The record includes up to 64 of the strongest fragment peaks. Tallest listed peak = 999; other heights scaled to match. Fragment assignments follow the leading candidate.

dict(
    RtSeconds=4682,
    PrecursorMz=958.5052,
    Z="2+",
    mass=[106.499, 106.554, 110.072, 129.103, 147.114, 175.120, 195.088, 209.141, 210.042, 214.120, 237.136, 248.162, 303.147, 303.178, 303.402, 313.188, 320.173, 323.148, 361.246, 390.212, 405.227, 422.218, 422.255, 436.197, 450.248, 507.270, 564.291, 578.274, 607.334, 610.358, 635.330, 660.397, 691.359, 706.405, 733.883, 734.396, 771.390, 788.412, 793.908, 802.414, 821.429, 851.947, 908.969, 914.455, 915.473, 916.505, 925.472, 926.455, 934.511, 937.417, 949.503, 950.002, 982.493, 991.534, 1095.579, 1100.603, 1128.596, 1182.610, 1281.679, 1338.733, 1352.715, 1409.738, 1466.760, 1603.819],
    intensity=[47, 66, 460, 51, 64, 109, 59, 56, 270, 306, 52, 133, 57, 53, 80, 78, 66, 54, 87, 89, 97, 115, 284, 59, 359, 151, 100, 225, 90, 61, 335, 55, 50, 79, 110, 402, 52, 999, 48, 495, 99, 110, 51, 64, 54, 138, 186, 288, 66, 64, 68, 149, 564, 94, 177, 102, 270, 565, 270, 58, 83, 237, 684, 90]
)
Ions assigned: imm H (110.072); y(1) (175.120); HG internal (195.088); VH-CO internal (209.141); b(2) (214.120); VH internal (237.136); y(3) (303.178); b(3) (313.188); HGGA internal (323.148); y(4) (390.212); IGHP internal (405.227); a(4) (422.255); b(4) (450.248); b(5) (507.270); b(6) (564.291); y(6) (578.274); a(7) (607.334); b(7) (635.330); y(7) (691.359); a(8) (706.405); y(16)(2+) (733.883); b(8) (734.396); y(8)-NH3 (771.390); y(8) (788.412); y(17)(2+) (802.414); b(9) (821.429); y(18)(2+) (851.947); y(19)(2+) (908.969); b(10)-H2O (916.505); y(9) (925.472); b(10) (934.511); parent-H2O(2+) (949.503); parent-H2O(2+) 13C (950.002); y(10) (982.493); b(11) (991.534); y(11) (1095.579); a(12) (1100.603); b(12) (1128.596); y(12) (1182.610); y(13) (1281.679); b(14) (1338.733); y(14) (1352.715); y(15) (1409.738); y(16) (1466.760); y(17) (1603.819)
Candidate peptides: {"VNVHGGAVSIGHPIGMSGAR": 0.99}
Chemical formula: C81H134N28O24S | Monoisotopic mass: 1914.9846 Da | Share of listed intensity explained: 84% | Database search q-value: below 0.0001 | Taxon: Drosophila melanogaster | Measured neutral mass: 1914.996 Da | Residues the ladder does not order: G15-M16, G18-A19

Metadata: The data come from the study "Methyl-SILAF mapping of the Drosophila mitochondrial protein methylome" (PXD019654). Sample species: Drosophila melanogaster. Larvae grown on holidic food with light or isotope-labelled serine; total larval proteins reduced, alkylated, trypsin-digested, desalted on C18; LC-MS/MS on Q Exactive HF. Protease for the digest: trypsin. Ion dissociation was performed by HCD.